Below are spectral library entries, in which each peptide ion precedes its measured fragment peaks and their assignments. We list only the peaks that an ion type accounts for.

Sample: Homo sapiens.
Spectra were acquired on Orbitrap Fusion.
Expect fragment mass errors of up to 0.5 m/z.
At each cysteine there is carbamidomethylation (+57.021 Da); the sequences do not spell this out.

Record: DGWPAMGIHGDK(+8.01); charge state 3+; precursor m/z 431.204
137.09	7	y1-H2O
145.00	2	a2
159.04	100	Imm-W
173.01	2	b2
327.14	8	y3
446.19	4	y4-H2O
464.21	15	y4
465.18	4	y4 iso1
467.34	3	y9^2
634.31	11	y6
635.28	3	y6 iso1
765.34	12	y7
766.32	4	y7 iso1
836.37	14	y8
837.35	6	y8 iso1
Estimated confidence: 99%

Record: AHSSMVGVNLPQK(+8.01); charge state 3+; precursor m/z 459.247
137.08	22	y1-H2O
155.09	20	y1
181.10	5	a2
209.14	35	b2
265.19	11	y2-H2O
266.14	16	y2-NH3
268.18	10	a3
283.12	9	y2
296.13	13	b3
362.22	7	y3-H2O
365.11	26	b4-H2O
366.08	6	b4-H2O iso1
380.17	100	y3
381.16	16	y3 iso1
383.13	15	b4
486.23	12	a5
493.27	11	y4
496.17	21	b5-H2O
514.16	22	b5
515.20	8	b5 iso1
590.30	6	y5-NH3
607.38	21	y5
608.37	6	y5 iso1
613.34	5	b6
670.26	18	b7
763.44	18	y7
764.40	5	y7 iso1
Estimated confidence: 99%

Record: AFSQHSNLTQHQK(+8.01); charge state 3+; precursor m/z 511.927
137.06	30	y1-H2O
155.09	12	y1
191.08	100	a2
219.10	17	b2
265.18	19	y2-H2O
266.11	48	y2-NH3
283.18	16	y2
420.19	31	y3
421.10	7	y3 iso1
530.21	13	y4-H2O
548.31	11	y4
550.92	40	y9^2
554.16	7	b5-NH3
632.36	8	y5-NH3
649.42	43	y5
650.29	16	y5 iso1
658.18	19	b6 or y11^2
681.35	16	b12-H2O^2
762.42	12	y6
772.29	7	b7
876.37	11	y7
877.45	7	y7 iso1
946.44	8	y8-NH3
963.44	22	y8
1100.49	15	y9
1101.49	11	y9 iso1
Estimated confidence: 99%

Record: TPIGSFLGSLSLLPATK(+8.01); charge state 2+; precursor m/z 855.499
154.99	8	y1
171.09	23	a2
199.09	25	b2
238.12	7	y2-H2O
256.07	27	y2
284.20	5	a3
294.16	6	b3-H2O
312.15	13	b3
327.21	9	y3
369.22	13	b4
424.23	100	y4
425.23	11	y4 iso1
438.22	8	b5-H2O
456.27	9	b5
537.25	19	y5
538.20	5	y5 iso1
575.20	7	a6
585.24	13	b6-H2O
603.28	5	b6
650.35	10	y6
688.44	5	a7
698.34	6	b7-H2O
716.36	5	b7
737.48	12	y7
738.47	5	y7 iso1
805.26	9	y16^2
846.58	7	precursor-H2O^2
850.49	8	y8
937.53	9	y9
938.42	7	y9 iso1
994.52	43	y10
995.56	18	y10 iso1
1042.55	8	b11-H2O
1043.52	5	b11-H2O iso1
1107.65	21	y11
1108.67	12	y11 iso1
1254.68	12	y12
1255.61	7	y12 iso1
1341.69	7	y13
1398.71	22	y14
1399.71	17	y14 iso1
1511.81	7	y15
1512.76	5	y15 iso1
Estimated confidence: 99%

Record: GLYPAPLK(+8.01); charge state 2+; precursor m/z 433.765
136.10	100	Imm-Y
143.11	27	a2
155.08	14	y1
171.06	6	b2
267.13	10	y5^2
268.17	6	y2
347.27	6	y3-H2O
365.17	49	y3
366.19	6	y3 iso1
436.29	10	y4
437.29	2	y4 iso1
533.33	19	y5
534.30	6	y5 iso1
696.39	6	y6
697.42	2	y6 iso1
Estimated confidence: 99%

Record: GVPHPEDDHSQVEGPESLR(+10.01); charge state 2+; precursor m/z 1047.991
185.14	10	y1
363.19	9	a4
385.20	6	y3
391.11	15	b4
497.21	6	y4-NH3
611.28	8	y5
650.25	6	y6-H2O
668.39	23	y6
669.32	8	y6 iso1
797.30	9	y7
804.44	6	y14^2
847.39	12	b8
853.09	100	y15^2
896.45	8	y8
912.51	12	y16-H2O^2
921.56	11	y16^2
961.04	11	y17-H2O^2
970.11	95	y17^2
984.43	10	b9
1006.45	7	y9-H2O
1038.79	10	precursor-H2O^2
1111.47	11	y10
1248.56	25	y11
1249.61	14	y11 iso1
1363.61	12	y12
1478.60	6	y13
1686.61	5	y15-H2O
1704.60	46	y15
1705.64	42	y15 iso1
Estimated confidence: 99%